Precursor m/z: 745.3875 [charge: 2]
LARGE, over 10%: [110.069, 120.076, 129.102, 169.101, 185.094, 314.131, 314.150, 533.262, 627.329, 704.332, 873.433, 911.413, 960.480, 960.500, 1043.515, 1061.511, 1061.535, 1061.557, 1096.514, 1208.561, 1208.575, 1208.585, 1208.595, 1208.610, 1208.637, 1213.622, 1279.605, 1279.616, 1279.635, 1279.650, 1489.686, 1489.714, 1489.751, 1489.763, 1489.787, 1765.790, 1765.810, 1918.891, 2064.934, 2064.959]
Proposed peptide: LPAFTSNLERGGVE
Probability correct: 90%
Modifications: none; Elemental formula: C65H104N18O22; Precursor error: +2.1 ppm; Bonds covered: 3 of 13; Protein: Protein mono-ADP-ribosyltransferase PARP4 (PARP4, Q9UKK3); Protein's organism: Homo sapiens; Residues whose order the peaks leave open: L1-P2, F4-T5, S6-E14
Identified fragments: y(9) (960.480), y(11) (1208.595), y(12) (1279.635), y(10)-H2O (1043.515), precursor (1489.763)

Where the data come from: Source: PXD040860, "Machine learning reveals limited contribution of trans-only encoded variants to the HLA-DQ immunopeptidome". Origin (species): Homo sapiens. Experimental condition: run type: fraction series; strain: IHW09100; material: HLA-homozygous B lymphoblastoid cells; medium: RPMI with 15% fetal bovine serum and sodium pyruvate; extract: HLA-DQ-bound peptides (SPVL3 antibody affinity eluate); fraction: RP-HPLC fraction 21. Proteolytic digestion was not part of the sample preparation. Data were collected on TripleTOF 5600.